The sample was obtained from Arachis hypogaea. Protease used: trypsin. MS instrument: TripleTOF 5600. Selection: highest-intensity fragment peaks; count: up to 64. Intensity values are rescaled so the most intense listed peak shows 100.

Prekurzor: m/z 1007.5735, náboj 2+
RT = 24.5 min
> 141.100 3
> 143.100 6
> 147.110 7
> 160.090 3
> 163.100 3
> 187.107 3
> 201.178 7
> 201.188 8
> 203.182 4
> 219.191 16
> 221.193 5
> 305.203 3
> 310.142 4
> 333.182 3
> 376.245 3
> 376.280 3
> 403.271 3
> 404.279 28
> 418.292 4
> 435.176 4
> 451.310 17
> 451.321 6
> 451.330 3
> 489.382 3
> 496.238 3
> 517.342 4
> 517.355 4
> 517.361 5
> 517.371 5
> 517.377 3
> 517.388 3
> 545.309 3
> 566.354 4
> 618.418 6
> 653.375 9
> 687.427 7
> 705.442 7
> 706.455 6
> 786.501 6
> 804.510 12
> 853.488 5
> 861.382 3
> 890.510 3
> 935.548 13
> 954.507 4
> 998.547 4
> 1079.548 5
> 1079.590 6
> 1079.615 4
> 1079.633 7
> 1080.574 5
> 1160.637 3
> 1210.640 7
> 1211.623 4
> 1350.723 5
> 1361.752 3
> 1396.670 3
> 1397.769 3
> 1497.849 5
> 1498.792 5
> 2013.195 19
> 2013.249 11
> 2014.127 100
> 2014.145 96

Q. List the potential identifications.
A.
- [+304.2054]-VITSVMPETVSDK[+304.2054], probability 0.99

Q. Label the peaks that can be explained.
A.
2014.127  parent
404.279  b1
935.548  b6
804.510  b5
653.375  y3
687.427  b4-H2O
705.442  b4
1210.640  y8
451.321  y1
1079.590  y7
786.501  b5-H2O
618.418  b3
517.361  b2
853.488  y5
566.354  y2
998.547  parent-H2O 2+
376.280  a1
1361.752  b10